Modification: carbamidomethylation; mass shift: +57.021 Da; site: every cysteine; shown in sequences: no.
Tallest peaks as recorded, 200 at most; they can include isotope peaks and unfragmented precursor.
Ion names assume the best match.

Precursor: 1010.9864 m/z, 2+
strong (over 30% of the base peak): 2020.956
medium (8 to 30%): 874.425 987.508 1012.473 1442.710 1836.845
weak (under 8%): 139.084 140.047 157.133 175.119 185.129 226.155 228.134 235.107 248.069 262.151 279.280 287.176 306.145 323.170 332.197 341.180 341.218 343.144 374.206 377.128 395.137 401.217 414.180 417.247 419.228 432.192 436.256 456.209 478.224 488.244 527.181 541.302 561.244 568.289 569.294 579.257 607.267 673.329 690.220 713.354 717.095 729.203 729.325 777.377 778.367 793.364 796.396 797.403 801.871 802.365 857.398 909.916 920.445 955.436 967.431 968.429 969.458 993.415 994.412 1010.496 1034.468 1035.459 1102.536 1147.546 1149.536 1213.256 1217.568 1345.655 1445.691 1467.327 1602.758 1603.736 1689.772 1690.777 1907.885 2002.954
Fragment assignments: 157.133: a2, 175.119: y1, 185.129: b2, 226.155: internal-PK, 235.107: internal-FS, 248.069: internal-SC, 262.151: y2, 306.145: internal-AFS, 332.197: b3, 341.180: internal-PKD, 377.128: internal-FSC-H2O, 395.137: internal-FSC, 401.217: b4-H2O, 419.228: b4, 456.209: internal-PKDD, 478.224: y4, 561.244: b5-H2O, 569.294: internal-PKDDL, 579.257: b5, 607.267: y5, 673.329: y12++, 713.354: y13-NH3++, 777.377: y7, 793.364: y14-NH3++, 801.871: y14++, 857.398: y8-NH3, 874.425: y8, 909.916: y16-H2O++, 987.508: y9, 1034.468: b9, 1102.536: y10, 1147.546: b10, 1217.568: y11, 1345.655: y12, 1442.710: y13, 1602.758: y14, 1689.772: y15, 1690.777: y15 isotope, 1836.845: y16, 1907.885: y17, 2020.956: prec
Possible identities:
* IAFSCPKDDLPGIESESR	very strong
Elemental formula: C86H137N23O31S
Calculated monoisotopic mass: 2019.9572 Da
Matched intensity: 82%
Protein's organism: Nematostella vectensis
Stretches of unproven order: G12-I13, S15-E16

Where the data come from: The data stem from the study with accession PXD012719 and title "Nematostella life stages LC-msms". This one is from Nematostella vectensis. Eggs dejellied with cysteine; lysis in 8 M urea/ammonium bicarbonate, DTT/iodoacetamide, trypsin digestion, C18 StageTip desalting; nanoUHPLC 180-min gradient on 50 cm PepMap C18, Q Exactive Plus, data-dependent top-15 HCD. Protein cleavage by trypsin. Where isotope peaks gave a fragment's charge, it was converted to its singly charged m/z.